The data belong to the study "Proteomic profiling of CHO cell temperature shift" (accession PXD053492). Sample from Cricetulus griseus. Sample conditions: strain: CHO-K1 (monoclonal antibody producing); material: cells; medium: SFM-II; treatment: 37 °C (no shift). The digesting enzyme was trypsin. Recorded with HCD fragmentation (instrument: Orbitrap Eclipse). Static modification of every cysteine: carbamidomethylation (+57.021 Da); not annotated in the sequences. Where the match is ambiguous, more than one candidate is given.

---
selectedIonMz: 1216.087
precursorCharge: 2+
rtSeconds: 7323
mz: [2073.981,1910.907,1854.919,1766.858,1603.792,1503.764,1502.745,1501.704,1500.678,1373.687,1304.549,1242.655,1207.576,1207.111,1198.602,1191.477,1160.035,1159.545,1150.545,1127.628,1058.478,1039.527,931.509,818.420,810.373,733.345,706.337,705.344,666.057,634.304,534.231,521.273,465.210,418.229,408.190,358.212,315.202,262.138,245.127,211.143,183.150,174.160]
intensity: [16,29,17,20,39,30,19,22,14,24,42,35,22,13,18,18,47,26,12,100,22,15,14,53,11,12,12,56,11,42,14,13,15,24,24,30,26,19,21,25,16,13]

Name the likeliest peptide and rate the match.
1. IPFYGSYTEMDPVIIASEGVDK, 99%

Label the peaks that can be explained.
m/z 1127.63: y_11
m/z 705.34: y_7
m/z 818.42: y_8
m/z 1304.55: b_11
m/z 634.30: y_6
m/z 1603.79: y_15
m/z 1242.66: y_12
m/z 358.21: b_3
m/z 1910.91: y_18
m/z 1159.55: y_21 2+
m/z 211.14: b_2
m/z 418.23: y_4
m/z 1373.69: y_13
m/z 408.19: internal-PFY
m/z 1207.58: p-NH3 2+
m/z 1058.48: b_9
m/z 245.13: internal-PF
m/z 1766.86: y_16
m/z 262.14: y_2
m/z 1502.75: y_14
m/z 2073.98: y_19
m/z 183.15: a_2
m/z 465.21: internal-PFYG
m/z 1500.68: b_13
m/z 931.51: y_9
m/z 521.27: b_4
m/z 1150.55: y_21-H2O 2+
m/z 810.37: b_7-H2O

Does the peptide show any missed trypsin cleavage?
Zero.